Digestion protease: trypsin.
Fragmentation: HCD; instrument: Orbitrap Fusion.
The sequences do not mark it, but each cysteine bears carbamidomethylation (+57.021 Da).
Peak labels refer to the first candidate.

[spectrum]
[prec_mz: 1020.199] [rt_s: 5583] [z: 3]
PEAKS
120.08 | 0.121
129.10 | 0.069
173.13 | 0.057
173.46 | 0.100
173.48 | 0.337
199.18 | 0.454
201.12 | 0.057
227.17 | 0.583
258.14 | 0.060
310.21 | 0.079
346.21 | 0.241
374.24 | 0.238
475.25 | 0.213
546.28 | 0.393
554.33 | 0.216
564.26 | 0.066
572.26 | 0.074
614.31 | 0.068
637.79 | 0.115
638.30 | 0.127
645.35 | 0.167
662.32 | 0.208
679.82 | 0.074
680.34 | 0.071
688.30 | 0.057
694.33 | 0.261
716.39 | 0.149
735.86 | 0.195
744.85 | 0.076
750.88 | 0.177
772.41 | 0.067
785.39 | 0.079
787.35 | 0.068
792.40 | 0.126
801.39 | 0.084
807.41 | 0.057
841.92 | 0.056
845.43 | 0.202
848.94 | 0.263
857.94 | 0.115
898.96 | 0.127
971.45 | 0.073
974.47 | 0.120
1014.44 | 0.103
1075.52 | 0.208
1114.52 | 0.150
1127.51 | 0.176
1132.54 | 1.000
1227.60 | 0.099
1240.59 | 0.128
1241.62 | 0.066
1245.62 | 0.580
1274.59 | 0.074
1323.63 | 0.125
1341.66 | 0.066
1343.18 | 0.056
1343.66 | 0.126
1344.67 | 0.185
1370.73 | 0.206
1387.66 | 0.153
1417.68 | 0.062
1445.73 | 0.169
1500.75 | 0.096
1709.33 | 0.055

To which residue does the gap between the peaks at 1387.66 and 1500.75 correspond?
With a residue mass of 113.08, leucine or isoleucine (L/I) matches the gap of 113.09.

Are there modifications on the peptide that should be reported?
Modifications to report: none.

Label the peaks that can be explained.
120.08 = Imm-F | 129.10 = y1-H2O | 173.13 = internal TV-CO | 199.18 = a2 | 201.12 = internal TV | 227.17 = b2 | 258.14 = y2-NH3 | 346.21 = y3 | 374.24 = b3 | 475.25 = y4 | 546.28 = y5 | 554.33 = b5-H2O | 614.31 = y12-H2O 2+ | 645.35 = y6 | 694.33 = b12 2+ | 716.39 = y7 | 750.88 = b13 2+ | 807.41 = b14 2+ | 845.43 = y8 | 848.94 = b15-H2O 2+ | 857.94 = b15 2+ | 898.96 = b16-NH3 2+ | 974.47 = y9 | 1075.52 = y10 | 1114.52 = y11-H2O | 1132.54 = y11 | 1227.60 = y12-H2O | 1245.62 = y12 | 1343.18 = y25 2+ | 1387.66 = b12 | 1445.73 = y14 | 1500.75 = b13

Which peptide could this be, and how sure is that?
IIFPTAEDKDQELITVIGTEEAVAEAQK 0.99

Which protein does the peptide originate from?
Vigilin (ROHU_033990, A0A498LCI4), residues 687 to 714.

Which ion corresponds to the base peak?
m/z 1132.54 is assigned as y11, that is, the last 11 residues (GTEEAVAEAQK), charge 1+.